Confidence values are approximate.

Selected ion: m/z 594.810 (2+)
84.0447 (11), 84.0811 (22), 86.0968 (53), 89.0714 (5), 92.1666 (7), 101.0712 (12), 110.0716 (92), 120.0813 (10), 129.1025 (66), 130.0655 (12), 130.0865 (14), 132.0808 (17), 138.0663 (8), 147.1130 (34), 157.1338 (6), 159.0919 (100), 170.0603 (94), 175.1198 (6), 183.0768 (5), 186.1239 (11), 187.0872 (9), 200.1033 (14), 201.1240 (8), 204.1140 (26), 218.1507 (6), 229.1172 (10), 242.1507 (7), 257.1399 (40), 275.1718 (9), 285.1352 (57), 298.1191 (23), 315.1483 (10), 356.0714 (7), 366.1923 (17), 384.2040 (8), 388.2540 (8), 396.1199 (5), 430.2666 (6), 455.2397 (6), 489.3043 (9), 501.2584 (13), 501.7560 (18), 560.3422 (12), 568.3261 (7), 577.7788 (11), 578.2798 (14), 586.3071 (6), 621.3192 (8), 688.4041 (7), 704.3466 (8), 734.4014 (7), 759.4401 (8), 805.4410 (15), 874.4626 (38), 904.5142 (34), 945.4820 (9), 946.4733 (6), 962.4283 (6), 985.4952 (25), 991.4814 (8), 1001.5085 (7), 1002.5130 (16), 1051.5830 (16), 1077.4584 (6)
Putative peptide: WQDAQATLQK - 99%
PTMs: none | Elemental formula: C52H81N15O17 | Bond coverage: 9 of 9 | Residues the ladder does not order: none
Ions assigned: 159.09 imm. W; 129.10 y1-H2O; 86.10 imm. L/I; 874.46 y8; 147.11 y1; 985.50 y9-NH3; 298.12 b2-NH3; 84.08 imm. K-NH3; 501.76 y9 2+; 1002.51 y9; 130.09 y1-NH3; 101.07 imm. Q; 560.34 y5; 84.04 imm. Q-NH3; 315.15 b2; 275.17 y2; 489.30 y4; 759.44 y7; 388.25 y3; 688.40 y6
Apparently also in the isolation window: HFVALSTNTAK [z=2] - 218.15 y2; 285.14 b2; 384.20 b3; 455.24 b4; 568.33 b5; 621.32 y6; 734.40 y7; 805.44 y8; 904.51 y9; 1051.58 y10

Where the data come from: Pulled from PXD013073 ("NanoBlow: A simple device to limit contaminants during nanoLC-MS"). organism=Mus musculus. The study tests a simple gas-curtain device (NanoBlow) that keeps contaminant ions out of the mass spectrometer inlet during nanoLC-MS. A mouse brain tryptic digest was injected repeatedly at two peptide loads to follow contaminant build-up and peptide identifications over many injections. The sample: material: brain tryptic digest; dose: 100 ng peptide injected. Enzyme: trypsin. Spectra from Q Exactive, fragmentation method HCD.